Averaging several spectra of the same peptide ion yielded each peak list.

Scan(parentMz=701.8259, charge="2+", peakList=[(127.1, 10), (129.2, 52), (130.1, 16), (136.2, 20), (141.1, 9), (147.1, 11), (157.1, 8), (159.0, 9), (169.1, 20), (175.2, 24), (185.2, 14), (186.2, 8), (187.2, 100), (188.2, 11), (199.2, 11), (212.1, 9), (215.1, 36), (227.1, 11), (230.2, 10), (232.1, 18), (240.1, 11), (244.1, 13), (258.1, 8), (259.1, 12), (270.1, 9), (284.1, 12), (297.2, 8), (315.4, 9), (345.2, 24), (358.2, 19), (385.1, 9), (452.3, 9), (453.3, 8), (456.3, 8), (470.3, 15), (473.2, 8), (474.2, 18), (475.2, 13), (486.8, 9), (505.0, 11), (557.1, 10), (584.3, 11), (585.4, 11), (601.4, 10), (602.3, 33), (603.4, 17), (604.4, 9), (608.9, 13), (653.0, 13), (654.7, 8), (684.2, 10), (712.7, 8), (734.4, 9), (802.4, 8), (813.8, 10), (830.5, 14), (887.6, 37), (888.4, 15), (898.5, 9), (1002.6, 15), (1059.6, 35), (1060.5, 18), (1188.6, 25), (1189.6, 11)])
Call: DVEGDGEVQELGR (0.99)
PTMs: none
Elemental formula: C56H91N17O25
Calculated mass: 1401.6372 Da
Matched intensity: 48%
Bonds covered: 10 of 12
Order not shown by the fragments: D1-V2, E7-V8
Peak annotations: 187.2 a2, 887.6 y8, 215.1 b2, 1059.6 y10, 602.3 y5, 1188.6 y11, 175.2 y1, 345.2 y3, 232.1 y2, 1060.5 y10 13C, 474.2 y4, 603.4 y5 13C, 1002.6 y9, 888.4 y8 13C, 830.5 y7, 584.3 y5-H2O, 1189.6 y11 13C, 684.2 b7-H2O, 456.3 y4-H2O, 157.1 y1-H2O

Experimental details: The sample material stems from Zea mays. For these spectra the fragmentation method was HCD. Fragments were measured at unit resolution, so match them within 0.5 m/z.